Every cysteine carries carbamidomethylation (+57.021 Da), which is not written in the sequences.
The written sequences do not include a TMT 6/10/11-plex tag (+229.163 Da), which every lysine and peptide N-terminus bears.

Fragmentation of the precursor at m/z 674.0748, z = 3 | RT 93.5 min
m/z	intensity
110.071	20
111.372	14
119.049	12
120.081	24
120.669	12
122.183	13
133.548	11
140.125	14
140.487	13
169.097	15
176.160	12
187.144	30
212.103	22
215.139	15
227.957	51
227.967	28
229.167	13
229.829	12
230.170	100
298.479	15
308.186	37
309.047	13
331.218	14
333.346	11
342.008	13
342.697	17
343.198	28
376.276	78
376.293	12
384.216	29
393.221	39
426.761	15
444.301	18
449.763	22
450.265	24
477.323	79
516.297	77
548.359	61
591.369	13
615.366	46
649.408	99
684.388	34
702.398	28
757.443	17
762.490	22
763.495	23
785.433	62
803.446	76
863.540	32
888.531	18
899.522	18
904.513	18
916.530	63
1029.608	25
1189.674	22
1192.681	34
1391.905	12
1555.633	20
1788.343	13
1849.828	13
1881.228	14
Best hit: SAGAVSTLLQTLTATK (99%)
Molecular formula: C83[13C]8H160N20[15N]2O28
Monoisotopic mass: 2019.1982 Da
Error: +2.2 ppm
Intensity explained: 55%
Bond coverage: 12 of 15
Protein's organism: Drosophila melanogaster
Precursor neutral mass: 2019.203 Da
Order not fixed by the main ion series: S1-A4
Peak identities: 376.28 is y1+; 477.32 is y2+; 548.36 is y3+; 649.41 is y4+; 762.49 is y5+; 863.54 is y6+; 516.30 is b4+; 615.37 is b5+; 702.40 is b6+; 803.45 is b7+; 916.53 is b8+; 1029.61 is b9+; 684.39 is b6-H2O+; 785.43 is b7-H2O+; 888.53 is a8+; 187.14 is int(TL-CO); 215.14 is int(TL); 343.20 is int(LQT); 230.17 is cleaved tag

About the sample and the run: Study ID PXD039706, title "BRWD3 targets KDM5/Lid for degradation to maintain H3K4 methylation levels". Biological source: Drosophila melanogaster. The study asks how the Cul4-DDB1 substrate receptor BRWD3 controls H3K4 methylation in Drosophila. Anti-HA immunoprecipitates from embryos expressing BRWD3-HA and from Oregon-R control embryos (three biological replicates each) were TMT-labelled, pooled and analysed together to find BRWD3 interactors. Conditions of this sample: material: embryos; time: 18-24 h after egg laying; extract: anti-HA immunoprecipitation; mixed conditions: BRWD3-HA IP and Oregon-R control IP, 3 replicates each. Peptides were produced with trypsin as the protease. Spectra were acquired by HCD fragmentation; the instrument was Orbitrap Fusion.